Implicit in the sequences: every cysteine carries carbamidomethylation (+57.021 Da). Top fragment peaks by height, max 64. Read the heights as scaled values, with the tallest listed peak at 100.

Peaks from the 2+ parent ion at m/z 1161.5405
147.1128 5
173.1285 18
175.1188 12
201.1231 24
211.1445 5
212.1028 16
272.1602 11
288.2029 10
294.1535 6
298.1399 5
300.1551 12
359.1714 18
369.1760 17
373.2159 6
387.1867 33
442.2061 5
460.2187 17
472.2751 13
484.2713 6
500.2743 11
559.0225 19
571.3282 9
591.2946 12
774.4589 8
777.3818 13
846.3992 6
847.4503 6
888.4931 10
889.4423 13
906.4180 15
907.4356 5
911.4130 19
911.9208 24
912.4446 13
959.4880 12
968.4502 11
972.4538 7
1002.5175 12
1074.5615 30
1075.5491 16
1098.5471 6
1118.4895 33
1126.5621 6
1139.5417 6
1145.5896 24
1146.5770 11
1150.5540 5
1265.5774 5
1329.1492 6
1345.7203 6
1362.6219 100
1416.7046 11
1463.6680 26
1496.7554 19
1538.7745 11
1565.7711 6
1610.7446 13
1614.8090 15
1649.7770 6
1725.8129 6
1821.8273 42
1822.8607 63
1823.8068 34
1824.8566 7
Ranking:
1) SLADLPNFTPFPDEWTVEDK at M+1 (high)
2) SLADLPN[+0.9840]FTPFPDEWTVEDK (very low)
The 1 Da shift has two readings: isotope or deamidation.
Modifications: none
Chemical formula: C107H153N23O35
Calculated monoisotopic mass: 2320.0899 Da
Share of listed intensity explained: 53%
Measured neutral mass: 2321.066 Da (M+1 peak)
Order not shown by the fragments: S1-L2, P6-N7, P12-D13, T16-D19
Fragment matches (best match): y1 = 147.1128, a2 = 173.1285, b2 = 201.1231, int. LP = 211.1445, int. PN = 212.1028, b3 = 272.1602, int. LAD = 300.1551, int. PNF = 359.1714, b4-H2O = 369.1760, b4 = 387.1867, int. PNFT = 460.2187, a5 = 472.2751, b5 = 500.2743, y5 = 591.2946, y6 = 777.3818, y7 = 906.4180, y15(2+) = 911.4130, y15(2+) M+1 = 911.9208, b9 = 959.4880, y9 = 1118.4895, y10 = 1265.5774, y11 = 1362.6219, y12 = 1463.6680, y13 = 1610.7446, y15 = 1821.8273

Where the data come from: Derived from Homo sapiens. The proteins had been digested by trypsin. Which fragmentation method? HCD.